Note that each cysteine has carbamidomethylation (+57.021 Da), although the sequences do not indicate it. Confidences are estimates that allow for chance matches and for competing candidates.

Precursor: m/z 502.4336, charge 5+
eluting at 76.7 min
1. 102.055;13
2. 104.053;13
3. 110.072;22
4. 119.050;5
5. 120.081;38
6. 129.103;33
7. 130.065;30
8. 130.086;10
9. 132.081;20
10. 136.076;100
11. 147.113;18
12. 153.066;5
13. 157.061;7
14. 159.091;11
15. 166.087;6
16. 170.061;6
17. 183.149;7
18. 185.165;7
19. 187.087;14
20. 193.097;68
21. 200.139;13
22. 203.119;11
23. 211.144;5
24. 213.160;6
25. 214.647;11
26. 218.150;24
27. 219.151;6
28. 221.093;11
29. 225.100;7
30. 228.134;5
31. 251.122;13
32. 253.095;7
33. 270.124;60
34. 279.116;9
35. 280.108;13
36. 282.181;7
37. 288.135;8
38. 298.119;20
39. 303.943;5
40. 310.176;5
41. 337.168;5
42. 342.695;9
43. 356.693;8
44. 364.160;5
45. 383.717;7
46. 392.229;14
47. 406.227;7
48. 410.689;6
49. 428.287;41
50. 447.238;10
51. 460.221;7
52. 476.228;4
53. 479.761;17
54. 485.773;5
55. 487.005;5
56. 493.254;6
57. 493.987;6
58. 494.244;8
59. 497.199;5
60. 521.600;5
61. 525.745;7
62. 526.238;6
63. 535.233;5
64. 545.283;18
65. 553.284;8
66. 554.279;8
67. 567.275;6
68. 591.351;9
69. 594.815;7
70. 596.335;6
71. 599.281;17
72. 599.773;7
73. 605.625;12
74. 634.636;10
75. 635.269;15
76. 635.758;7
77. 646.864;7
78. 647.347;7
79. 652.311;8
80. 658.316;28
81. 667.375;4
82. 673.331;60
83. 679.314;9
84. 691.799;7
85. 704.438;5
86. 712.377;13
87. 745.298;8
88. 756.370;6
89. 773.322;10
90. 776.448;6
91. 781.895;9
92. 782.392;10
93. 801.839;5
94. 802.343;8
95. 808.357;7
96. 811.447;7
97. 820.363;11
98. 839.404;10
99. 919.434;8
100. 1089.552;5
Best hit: EWGYASHN(+0.98)GPDHWHELYPIAK
Assignment confidence: fairly confident
Theoretical neutral mass: 2507.1295 Da | Precursor mass error: +0.9 ppm | Explained intensity: 35% | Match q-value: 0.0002 | Protein's organism: Mus musculus | Precursor neutral mass: 2507.132 Da | Residues the ladder does not order: E1-Y4, G9-D11, H12-W13, H14-E15, P18-I19
Identified fragments: 136.076 is Imm-Y; 428.287 is y4+; 129.103 is y1-H2O+; 658.316 is y17+++; 218.150 is y2+; 110.072 is Imm-H; 298.119 is b2-H2O+; 147.113 is y1+; 200.139 is y2-H2O+; 102.055 is a1+; 605.625 is y15+++; 159.091 is Imm-W; 214.647 is y4++; 839.404 is y14++; 782.392 is y13++ isotope; 130.086 is y1-NH3+; 634.636 is y16+++; 781.895 is y13++; 591.351 is y5+; 288.135 is a2+; 282.181 is int. PIA; 647.347 is y10++; 704.438 is y6+; 485.773 is y8++; 521.600 is y13+++

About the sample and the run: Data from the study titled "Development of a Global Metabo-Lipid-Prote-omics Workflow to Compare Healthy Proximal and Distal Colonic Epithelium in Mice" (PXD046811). organism=Mus musculus. Conditions of this sample: genotype: wild type; health: healthy. Digested with trypsin. These are HCD spectra acquired on Q Exactive HF-X.